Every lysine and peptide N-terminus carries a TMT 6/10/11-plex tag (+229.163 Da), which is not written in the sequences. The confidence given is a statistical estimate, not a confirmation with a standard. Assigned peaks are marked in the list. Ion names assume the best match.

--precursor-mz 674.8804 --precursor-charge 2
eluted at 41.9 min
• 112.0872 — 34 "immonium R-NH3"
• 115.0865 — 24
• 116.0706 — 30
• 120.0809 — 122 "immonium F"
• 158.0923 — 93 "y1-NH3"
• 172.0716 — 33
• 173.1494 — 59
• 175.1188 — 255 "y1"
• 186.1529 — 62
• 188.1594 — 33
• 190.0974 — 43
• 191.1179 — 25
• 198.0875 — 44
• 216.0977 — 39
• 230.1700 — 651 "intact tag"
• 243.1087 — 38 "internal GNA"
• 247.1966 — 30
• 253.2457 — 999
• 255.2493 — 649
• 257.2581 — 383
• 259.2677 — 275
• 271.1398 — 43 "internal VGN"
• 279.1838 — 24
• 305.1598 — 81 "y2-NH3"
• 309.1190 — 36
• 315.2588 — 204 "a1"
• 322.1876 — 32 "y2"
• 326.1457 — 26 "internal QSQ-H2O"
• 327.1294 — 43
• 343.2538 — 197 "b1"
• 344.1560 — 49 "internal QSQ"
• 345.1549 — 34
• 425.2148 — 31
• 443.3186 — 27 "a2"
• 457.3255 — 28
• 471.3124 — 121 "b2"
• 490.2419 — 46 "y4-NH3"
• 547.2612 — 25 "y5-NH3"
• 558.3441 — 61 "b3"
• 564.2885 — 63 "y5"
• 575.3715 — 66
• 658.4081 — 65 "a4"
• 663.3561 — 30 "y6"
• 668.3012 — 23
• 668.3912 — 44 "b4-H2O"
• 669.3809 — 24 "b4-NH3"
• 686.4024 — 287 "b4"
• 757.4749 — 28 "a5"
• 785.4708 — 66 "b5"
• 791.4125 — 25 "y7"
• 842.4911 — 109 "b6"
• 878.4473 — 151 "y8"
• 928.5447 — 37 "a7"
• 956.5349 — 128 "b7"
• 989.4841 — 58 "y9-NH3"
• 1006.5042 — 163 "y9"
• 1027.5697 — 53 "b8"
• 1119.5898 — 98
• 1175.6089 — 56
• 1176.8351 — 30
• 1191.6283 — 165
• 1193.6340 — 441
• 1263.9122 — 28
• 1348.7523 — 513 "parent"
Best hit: IQSQVGNAFR 99%
PTMs: only the fixed ones; Theoretical neutral mass: 1347.7462 Da; Mass error: +0.0 ppm; Intensity explained: 51%; Backbone bonds with an ion: 9 of 9; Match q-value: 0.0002; Protein's organism: Pisum sativum; Order taken from the database: none

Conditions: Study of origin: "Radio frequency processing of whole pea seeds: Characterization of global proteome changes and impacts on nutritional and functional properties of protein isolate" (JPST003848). The sample originates from Lathyrus oleraceus subsp. oleraceus. Conditions of this sample: material: seed protein isolate. Digestion was done with trypsin. Data were collected on Q Exactive.